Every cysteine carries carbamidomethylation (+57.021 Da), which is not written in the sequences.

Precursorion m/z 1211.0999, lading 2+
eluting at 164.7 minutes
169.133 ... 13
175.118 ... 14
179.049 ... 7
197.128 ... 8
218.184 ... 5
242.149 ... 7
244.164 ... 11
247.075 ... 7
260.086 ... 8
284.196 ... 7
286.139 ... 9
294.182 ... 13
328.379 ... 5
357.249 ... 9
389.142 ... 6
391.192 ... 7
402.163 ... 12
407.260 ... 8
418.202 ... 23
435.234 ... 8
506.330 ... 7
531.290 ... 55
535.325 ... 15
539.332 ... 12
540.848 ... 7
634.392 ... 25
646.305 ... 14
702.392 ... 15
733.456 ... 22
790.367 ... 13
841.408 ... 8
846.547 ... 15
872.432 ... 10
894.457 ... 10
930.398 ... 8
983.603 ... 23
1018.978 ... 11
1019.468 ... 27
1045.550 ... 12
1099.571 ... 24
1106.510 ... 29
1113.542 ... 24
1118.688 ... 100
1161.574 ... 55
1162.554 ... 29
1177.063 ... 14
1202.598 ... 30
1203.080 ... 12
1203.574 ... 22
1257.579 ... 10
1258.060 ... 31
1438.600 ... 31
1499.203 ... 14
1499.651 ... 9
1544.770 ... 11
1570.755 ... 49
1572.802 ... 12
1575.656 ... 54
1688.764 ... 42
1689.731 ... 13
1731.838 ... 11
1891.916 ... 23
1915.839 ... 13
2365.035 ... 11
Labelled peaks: 175.118 = y1, 418.202 = y4, 531.290 = y5, 646.305 = y6, 1106.510 = y10, 1438.600 = y13, 1575.656 = y14, 1688.764 = y15, 1915.839 = y17, 1161.574 = y21^2+, 197.128 = b2, 294.182 = b3, 506.330 = b5, 634.392 = b6, 733.456 = b7, 846.547 = b8, 983.603 = b9, 872.432 = y8-18, 169.133 = a2, 1202.598 = parent-17^2+, 242.149 = internal LQ, 286.139 = internal DIG, 535.325 = internal PPVLQ
Top candidate: VPPVLQVLHCGDESMLDIGGER [99%]
Backbone bonds with an ion: 13 of 21 | Protein match: Probable ATP-dependent RNA helicase DDX41 (DDX41, Q9UJV9) | Taxon: Homo sapiens | Measured neutral mass: 2420.185 Da | Stretches of unproven order: V4-L5, C10-D12, E13-L16, G19-E21

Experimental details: The specimen is from Homo sapiens. Conditions of this sample: strain: K562; treatment: none (nuclear proteome); extract: nuclear extract, FASP digest; method: label-free, SAX fractionation; fraction: SAX pH 3. Cleaved with trypsin. Peptides were fragmented with HCD.